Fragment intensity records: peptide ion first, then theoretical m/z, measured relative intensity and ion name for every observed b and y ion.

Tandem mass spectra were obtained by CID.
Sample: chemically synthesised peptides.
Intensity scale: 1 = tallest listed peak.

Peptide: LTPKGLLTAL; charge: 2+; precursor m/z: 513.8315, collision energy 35
203.139;0.030 y2, 215.139;0.290 b2, 304.187;0.030 y3, 406.766;1.000 y8^2+, 417.271;0.030 y4
448.284;0.140 b9^2+, 457.289;0.020 y9^2+, 497.308;0.010 b5, 587.376;0.010 y6, 610.392;0.040 b6
723.476;0.050 b7, 812.524;0.790 y8, 824.524;0.060 b8, 895.561;0.070 b9

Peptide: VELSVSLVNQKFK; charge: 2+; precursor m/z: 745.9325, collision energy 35
229.118;0.090 b2, 294.181;0.110 y2, 342.202;0.070 b3, 382.227;0.020 y6^2+, 422.276;0.060 y3
429.234;0.050 b4, 482.285;0.100 y8^2+, 528.303;0.040 b5, 531.819;0.080 y9^2+, 550.335;0.060 y4
575.335;0.190 y10^2+, 599.346;0.070 b11^2+, 615.335;0.070 b6, 631.877;0.830 y11^2+, 664.378;0.390 y5
672.880;0.040 b12^2+, 696.398;0.170 y12^2+, 728.419;0.420 b7, 763.446;0.350 y6, 827.487;0.030 b8
876.530;0.240 y7, 941.530;0.020 b9, 963.562;1.000 y8, 1062.631;0.270 y9, 1069.589;0.040 b10
1149.663;0.270 y10, 1197.684;0.070 b11, 1262.747;0.120 y11, 1344.752;0.140 b12

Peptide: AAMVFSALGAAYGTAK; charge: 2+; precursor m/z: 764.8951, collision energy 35
319.198;0.120 y3, 376.219;0.140 y4, 426.235;0.020 y9^2+, 461.753;0.040 y10^2+, 505.269;0.070 y11^2+
520.259;0.030 b5, 539.282;0.260 y5, 578.803;0.020 y12^2+, 607.291;0.130 b6, 610.320;0.200 y6
628.338;0.020 y13^2+, 678.328;0.240 b7, 681.357;0.310 y7, 693.858;0.160 y14^2+, 729.376;0.110 y15^2+
738.378;1.000 y8, 791.412;0.630 b8, 848.433;0.330 b9, 851.462;0.220 y9, 919.471;0.240 b10
922.499;0.180 y10, 990.508;0.310 b11, 1009.531;0.050 y11, 1153.571;0.180 b12, 1156.600;0.010 y12
1210.593;0.190 b13, 1255.668;0.010 y13, 1311.640;0.050 b14, 1382.677;0.040 b15

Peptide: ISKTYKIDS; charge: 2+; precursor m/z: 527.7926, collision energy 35
201.123;0.040 b2, 221.077;0.060 y2, 297.168;0.030 b5^2+, 313.163;0.040 y5^2+, 329.218;0.060 b3
334.161;0.020 y3, 361.216;0.010 b6^2+, 417.758;0.060 b7^2+, 427.735;0.480 y7^2+, 430.266;0.090 b4
462.256;0.230 y4, 471.251;0.390 y8^2+, 475.271;0.390 b8^2+, 593.329;0.050 b5, 625.319;0.170 y5
721.424;0.090 b6, 726.367;0.420 y6, 834.508;0.120 b7, 854.462;1.000 y7, 941.494;0.080 y8
949.535;0.010 b8

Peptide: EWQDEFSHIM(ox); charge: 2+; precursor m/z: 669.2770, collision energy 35
279.137;0.160 y2, 316.129;0.060 b2, 390.173;0.020 y6^2+, 416.196;0.250 y3, 444.188;0.050 b3
447.687;0.010 y7^2+, 503.228;1.000 y4, 511.716;0.290 y8^2+, 530.212;0.040 b8^2+, 559.215;0.030 b4
586.754;0.100 b9^2+, 604.756;0.070 y9^2+, 650.297;0.640 y5, 688.257;0.040 b5, 779.339;0.200 y6
835.326;0.060 b6, 894.366;0.420 y7, 922.358;0.060 b7, 1022.425;0.170 y8, 1059.417;0.060 b8
1172.501;0.150 b9

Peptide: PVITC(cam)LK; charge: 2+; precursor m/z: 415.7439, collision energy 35
197.128;0.250 b2, 310.213;0.040 b3, 521.275;0.170 y4, 634.359;1.000 y5, 684.375;0.010 b6
733.428;0.120 y6

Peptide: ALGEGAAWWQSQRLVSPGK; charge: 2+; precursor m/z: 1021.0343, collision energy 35
301.187;0.200 y3, 371.193;0.067 b4, 388.219;0.300 y4, 428.214;0.067 b5, 486.285;0.033 y9^2+
487.287;0.067 y5, 499.251;0.033 b6, 570.288;0.033 b7, 600.372;0.167 y6, 643.354;0.067 y11^2+
721.352;0.100 b13^2+, 736.394;0.100 y12^2+, 756.473;0.267 y7, 771.912;0.133 y13^2+, 777.894;0.100 b14^2+
807.431;0.067 y14^2+, 827.428;0.133 b15^2+, 835.942;0.467 y15^2+, 870.944;0.133 b16^2+, 884.531;0.133 y8
900.463;0.200 y16^2+, 919.471;0.100 b17^2+, 928.974;0.500 y17^2+, 942.447;0.233 b9, 947.982;0.333 b18^2+
971.563;0.600 y9, 985.516;0.467 y18^2+, 1070.505;0.067 b10, 1099.622;0.267 y10, 1157.537;0.100 b11
1285.701;0.367 y11, 1441.697;0.133 b13, 1471.781;0.333 y12, 1542.818;0.133 y13, 1554.781;0.200 b14
1613.855;0.033 y14, 1653.850;1.000 b15, 1740.882;0.633 b16, 1894.956;0.067 b18

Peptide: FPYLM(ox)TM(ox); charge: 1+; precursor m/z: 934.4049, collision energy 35
267.101;0.020 y2, 408.192;0.140 b3, 414.136;0.150 y3, 521.276;0.590 b4, 527.220;0.280 y4
668.311;1.000 b5, 690.284;0.220 y5, 769.359;0.850 b6, 787.336;0.340 y6